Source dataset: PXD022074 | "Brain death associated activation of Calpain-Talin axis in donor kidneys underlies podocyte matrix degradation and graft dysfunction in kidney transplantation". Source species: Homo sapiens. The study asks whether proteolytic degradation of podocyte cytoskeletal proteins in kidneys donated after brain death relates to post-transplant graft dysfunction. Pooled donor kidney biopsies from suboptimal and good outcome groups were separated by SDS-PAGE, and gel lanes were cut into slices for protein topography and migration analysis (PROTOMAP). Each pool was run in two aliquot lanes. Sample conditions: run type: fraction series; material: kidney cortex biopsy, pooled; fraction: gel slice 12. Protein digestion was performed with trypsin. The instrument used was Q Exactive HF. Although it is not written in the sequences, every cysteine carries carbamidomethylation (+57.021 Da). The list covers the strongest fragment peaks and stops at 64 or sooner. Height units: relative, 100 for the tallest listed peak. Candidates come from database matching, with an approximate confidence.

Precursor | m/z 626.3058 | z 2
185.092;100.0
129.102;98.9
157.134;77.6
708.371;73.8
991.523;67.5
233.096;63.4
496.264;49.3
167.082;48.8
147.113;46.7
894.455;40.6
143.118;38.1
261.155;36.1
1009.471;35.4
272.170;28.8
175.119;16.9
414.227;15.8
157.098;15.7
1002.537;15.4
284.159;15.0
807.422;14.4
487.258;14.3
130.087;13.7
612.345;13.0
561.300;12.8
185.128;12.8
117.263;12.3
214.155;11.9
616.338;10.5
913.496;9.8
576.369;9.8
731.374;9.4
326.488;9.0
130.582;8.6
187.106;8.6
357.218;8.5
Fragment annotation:
147.113 → y1 +K
261.155 → y2 +N
561.300 → y5 +GKD
708.371 → y6 +F
807.422 → y7 +V
894.455 → y8 +S
991.523 → y9 +P
496.264 → y9²⁺
129.102 → y1-H2O
130.087 → y1-NH3
487.258 → y4-NH3
233.096 → a2
157.098 → int(PS-CO)
167.082 → int(PS-H2O)
185.092 → int(PS)
187.106 → int(SV)
284.159 → int(PSV)
Likeliest peptide: EMPSVFGKDNK [confident]
Mods: none; Mass error: +0.4 ppm; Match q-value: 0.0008; Organism: Homo sapiens; Neutral mass: 1250.597 Da; Residues the ladder does not order: E1-M2, G7-D9